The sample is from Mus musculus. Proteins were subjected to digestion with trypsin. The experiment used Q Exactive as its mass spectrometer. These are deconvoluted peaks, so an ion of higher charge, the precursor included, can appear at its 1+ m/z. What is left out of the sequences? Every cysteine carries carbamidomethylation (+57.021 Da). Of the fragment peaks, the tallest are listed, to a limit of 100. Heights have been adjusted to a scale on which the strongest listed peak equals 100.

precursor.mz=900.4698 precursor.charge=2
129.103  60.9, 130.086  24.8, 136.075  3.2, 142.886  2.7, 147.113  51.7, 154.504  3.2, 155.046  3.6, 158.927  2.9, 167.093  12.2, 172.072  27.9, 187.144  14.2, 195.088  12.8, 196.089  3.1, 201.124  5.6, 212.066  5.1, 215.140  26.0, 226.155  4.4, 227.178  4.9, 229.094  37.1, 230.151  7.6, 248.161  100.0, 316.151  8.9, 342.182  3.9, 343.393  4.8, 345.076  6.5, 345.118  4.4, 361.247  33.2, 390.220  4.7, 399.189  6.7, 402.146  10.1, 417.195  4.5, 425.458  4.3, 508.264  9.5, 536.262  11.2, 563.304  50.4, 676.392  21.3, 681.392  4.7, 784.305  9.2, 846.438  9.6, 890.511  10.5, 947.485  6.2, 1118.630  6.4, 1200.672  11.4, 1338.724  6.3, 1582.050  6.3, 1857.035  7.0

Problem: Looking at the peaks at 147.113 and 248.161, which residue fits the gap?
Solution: For a gap of 101.048, the match is threonine (T), with residue mass 101.048.

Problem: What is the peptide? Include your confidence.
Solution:
1. NGGLGHM(ox)NITLLSDITK [99%]

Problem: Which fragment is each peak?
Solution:
| m/z | ion |
|---|---|
| 129.103 | y1-H2O |
| 130.086 | y1-NH3 |
| 147.113 | y1 |
| 155.046 | b2-NH3 |
| 167.093 | int. GH-CO |
| 172.072 | b2 |
| 187.144 | int. IT-CO |
| 195.088 | int. GH |
| 201.124 | int. LS |
| 212.066 | b3-NH3 |
| 215.140 | int. IT |
| 227.178 | int. LL |
| 229.094 | b3 |
| 230.151 | y2-H2O |
| 248.161 | y2 |
| 316.151 | int. LSD |
| 342.182 | b4 |
| 361.247 | y3 |
| 508.264 | a6 |
| 536.262 | b6 |
| 563.304 | y5 |
| 676.392 | y6 |
| 890.511 | y8 |

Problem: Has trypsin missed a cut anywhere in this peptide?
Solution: None.

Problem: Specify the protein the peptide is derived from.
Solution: Thioredoxin-dependent peroxide reductase, mitochondrial (Prdx3, P20108), residues 151 to 167; the same sequence is also encoded elsewhere (other genes: 1).